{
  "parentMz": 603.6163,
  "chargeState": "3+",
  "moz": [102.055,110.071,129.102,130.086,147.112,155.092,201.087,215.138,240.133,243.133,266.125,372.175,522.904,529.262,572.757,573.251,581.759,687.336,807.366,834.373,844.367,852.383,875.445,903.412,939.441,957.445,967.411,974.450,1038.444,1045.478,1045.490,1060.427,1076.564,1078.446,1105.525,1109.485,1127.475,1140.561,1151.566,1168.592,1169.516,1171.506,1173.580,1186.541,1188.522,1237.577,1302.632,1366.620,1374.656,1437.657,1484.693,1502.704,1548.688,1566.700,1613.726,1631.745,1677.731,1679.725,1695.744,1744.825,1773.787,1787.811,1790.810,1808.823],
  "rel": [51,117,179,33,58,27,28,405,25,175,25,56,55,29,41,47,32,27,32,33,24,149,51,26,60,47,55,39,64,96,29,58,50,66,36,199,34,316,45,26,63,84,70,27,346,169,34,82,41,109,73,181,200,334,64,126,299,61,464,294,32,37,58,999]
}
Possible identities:
#1 LEEAEKAADESERGM[Oxidation]K (99%)
Formula: C72H121N21O31S
Calculated monoisotopic mass: 1807.8258 Da
Error: +0.7 ppm
Matched intensity: 66%
Bonds covered: 10 of 15
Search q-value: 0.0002
Precursor neutral mass: 1807.827 Da
Order taken from the database: E10-M15
Fragment annotation: y1+ +K (147.112), y7+ (852.383), y8+ +D (967.411), y9+ +A (1038.444), y10+ +A (1109.485), y11+ +K (1237.577), y12+ +E (1366.620), y13+ +A (1437.657), y14+ +E (1566.700), y14+++ (522.904), y15+ +E (1695.744), b2+ +LE (243.133), b3+ +E (372.175), b9+ (957.445), y1-H2O+ (129.102), y1-NH3+ (130.086), y7-H2O+ (834.373), y8-CH4SO+ (903.412), y9-CH4SO+ (974.450), y10-CH4SO+ (1045.490), y11-CH4SO+ (1173.580), y14-CH4SO+ (1502.704), y14-H2O+ (1548.688), y15-CH4SO+ (1631.745), y15-H2O+ (1677.731), b9-H2O+ (939.441), a2+ (215.138), precursor+ (1808.823), int. EA (201.087), E immonium (102.055)

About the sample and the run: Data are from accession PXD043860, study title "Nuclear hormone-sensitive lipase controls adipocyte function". Source organism: Homo sapiens. Peptides were produced with trypsin as the protease. What were the spectra measured on? Q Exactive. Fragment m/z values are singly charged equivalents where a charge could be assigned, and as recorded otherwise.